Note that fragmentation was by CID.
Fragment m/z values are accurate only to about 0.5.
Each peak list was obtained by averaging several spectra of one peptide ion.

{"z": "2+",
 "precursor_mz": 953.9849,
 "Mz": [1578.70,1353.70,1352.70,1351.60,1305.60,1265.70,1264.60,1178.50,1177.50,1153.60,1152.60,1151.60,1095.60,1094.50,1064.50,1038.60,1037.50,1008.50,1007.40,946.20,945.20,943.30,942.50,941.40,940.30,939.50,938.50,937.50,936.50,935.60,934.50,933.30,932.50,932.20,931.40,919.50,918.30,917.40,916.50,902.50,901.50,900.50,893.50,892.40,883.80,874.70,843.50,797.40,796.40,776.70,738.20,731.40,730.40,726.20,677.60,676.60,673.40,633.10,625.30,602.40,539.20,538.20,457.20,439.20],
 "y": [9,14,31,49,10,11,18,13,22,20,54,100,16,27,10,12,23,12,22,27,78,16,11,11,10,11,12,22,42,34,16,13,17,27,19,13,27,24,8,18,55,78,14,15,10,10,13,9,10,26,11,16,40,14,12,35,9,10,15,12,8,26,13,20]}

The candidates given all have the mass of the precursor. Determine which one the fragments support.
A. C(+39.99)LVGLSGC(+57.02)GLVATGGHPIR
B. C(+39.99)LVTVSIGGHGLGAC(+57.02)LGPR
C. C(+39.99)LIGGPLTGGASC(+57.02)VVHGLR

Candidate B. Match counts for b and y ions: 2 for A, 20 for B and 0 for C.

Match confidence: 99%
Assignments: 1151.60: y12, 945.20: prec-18^2, 900.50: y9, 901.50: y9 13C, 1152.60: y12 13C, 1351.60: y14, 730.40: y7, 676.60: y14^2, 1352.70: y14 13C, 1094.50: y11, 776.70: y16^2, 538.20: b5-18, 1037.50: y10, 1007.40: b10, 1177.50: b12, 439.20: b4-18, 1264.60: y13, 1095.60: y11 13C, 731.40: y7 13C, 625.30: b6-18, 1178.50: b12 13C, 843.50: y8, 457.20: b4, 602.40: y5, 1038.60: y10 13C, 1008.50: b10 13C, 1265.70: y13 13C, 738.20: b7-18, 1064.50: b11, 633.10: y13^2, 1305.60: b14, 673.40: y6, 1578.70: b16, 539.20: b5-18 13C